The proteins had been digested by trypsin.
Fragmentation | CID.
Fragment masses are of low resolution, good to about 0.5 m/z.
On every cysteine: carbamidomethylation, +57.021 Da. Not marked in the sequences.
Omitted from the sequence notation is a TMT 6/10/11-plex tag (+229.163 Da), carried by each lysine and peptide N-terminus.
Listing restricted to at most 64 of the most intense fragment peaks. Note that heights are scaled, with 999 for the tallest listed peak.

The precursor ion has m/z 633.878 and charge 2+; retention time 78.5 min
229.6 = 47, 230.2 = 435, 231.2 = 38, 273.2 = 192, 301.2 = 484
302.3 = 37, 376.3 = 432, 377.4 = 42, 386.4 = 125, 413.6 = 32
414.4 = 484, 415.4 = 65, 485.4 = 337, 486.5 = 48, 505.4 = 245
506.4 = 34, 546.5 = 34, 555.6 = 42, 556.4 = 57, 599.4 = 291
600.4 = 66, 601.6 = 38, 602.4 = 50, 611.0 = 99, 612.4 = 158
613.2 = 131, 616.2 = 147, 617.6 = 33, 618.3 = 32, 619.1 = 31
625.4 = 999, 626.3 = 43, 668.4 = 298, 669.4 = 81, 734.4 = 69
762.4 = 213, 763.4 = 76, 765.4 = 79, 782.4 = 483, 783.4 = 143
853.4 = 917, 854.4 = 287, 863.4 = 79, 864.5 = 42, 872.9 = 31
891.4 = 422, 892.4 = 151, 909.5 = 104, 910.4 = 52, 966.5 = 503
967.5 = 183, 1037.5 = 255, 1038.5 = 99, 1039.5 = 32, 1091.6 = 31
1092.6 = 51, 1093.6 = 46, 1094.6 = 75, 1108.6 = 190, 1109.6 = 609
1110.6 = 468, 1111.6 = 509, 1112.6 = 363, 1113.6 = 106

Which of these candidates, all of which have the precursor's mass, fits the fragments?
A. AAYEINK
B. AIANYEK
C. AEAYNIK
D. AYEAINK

It's B: AIANYEK.

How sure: 99%
Peak labels: {"a1+": 273.2, "b1+": 301.2, "y1+": 376.3, "y1+ isotope": 377.4, "a2+": 386.4, "b2+": 414.4, "b2+ isotope": 415.4, "b3+": 485.4, "b3+ isotope": 486.5, "y2+": 505.4, "y2+ isotope": 506.4, "b4+": 599.4, "b4+ isotope": 600.4, "prec-H2O++": 625.4, "y3+": 668.4, "y3+ isotope": 669.4, "a5+": 734.4, "b5+": 762.4, "b5+ isotope": 763.4, "y4-NH3+": 765.4, "y4+": 782.4, "y4+ isotope": 783.4, "y5+": 853.4, "y5+ isotope": 854.4, "b6+": 891.4, "b6+ isotope": 892.4, "y6+": 966.5, "y6+ isotope": 967.5}